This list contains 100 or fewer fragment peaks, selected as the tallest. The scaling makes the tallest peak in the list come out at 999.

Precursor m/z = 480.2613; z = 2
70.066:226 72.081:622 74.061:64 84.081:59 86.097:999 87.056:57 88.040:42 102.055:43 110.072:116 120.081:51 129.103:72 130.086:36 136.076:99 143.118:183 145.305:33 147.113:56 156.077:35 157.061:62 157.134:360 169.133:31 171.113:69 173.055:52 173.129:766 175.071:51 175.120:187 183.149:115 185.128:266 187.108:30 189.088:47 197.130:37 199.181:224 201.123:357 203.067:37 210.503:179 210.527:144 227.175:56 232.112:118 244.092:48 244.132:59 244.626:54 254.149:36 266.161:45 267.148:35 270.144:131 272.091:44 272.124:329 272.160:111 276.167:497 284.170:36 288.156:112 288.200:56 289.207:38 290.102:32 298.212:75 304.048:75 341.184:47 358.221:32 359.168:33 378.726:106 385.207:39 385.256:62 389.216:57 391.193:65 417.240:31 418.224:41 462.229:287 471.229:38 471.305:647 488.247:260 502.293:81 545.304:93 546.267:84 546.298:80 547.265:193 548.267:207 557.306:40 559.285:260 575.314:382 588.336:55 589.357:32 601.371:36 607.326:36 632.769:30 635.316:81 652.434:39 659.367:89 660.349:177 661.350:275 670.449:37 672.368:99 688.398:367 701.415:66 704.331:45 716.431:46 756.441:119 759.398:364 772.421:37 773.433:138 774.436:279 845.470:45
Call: DGVILASER
Confidence: 40%
Competing matches: TVSPLAESR 35%
More than one sequence is compatible with the scan.
Fragment annotation, assuming the first:
mz,ion
86.097,immonium L/I
72.081,immonium V
575.314,y5
688.398,y6
272.124,b3
462.229,y4
175.120,y1
272.160,internal-LAS
298.212,internal-ILA
391.193,y3
244.132,a3
173.055,b2
102.055,immonium E
88.040,a1
557.306,y5-H2O
385.207,b4
254.149,internal-LAS-H2O

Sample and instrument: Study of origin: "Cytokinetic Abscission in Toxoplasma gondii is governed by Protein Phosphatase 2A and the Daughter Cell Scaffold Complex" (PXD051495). Derived from Toxoplasma gondii. Digestion: trypsin. The instrument was Q Exactive HF.